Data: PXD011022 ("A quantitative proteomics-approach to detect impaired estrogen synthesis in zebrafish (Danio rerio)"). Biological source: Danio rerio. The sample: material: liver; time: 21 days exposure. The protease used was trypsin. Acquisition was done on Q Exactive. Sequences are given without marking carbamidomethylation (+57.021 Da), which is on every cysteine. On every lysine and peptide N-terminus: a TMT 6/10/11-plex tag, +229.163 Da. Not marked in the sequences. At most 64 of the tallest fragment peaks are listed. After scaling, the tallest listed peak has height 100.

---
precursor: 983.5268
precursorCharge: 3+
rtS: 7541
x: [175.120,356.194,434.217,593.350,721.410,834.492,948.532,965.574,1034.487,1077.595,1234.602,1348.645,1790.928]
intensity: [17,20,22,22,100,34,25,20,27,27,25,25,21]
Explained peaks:
175.120	y1
356.194	internal QLN
434.217	y3
593.350	b3
721.410	b4
834.492	b5
948.532	b6
1034.487	y8
1234.602	y10
1348.645	y11
Suggested sequence: YSIQLNQLQAVINSLEQELTQMR 90%
Formula: C125[13C]4H215N34[15N]O41S; Calculated monoisotopic mass: 2947.5640 Da; Share of listed intensity explained: 82%; Cleavages seen: 9 of 22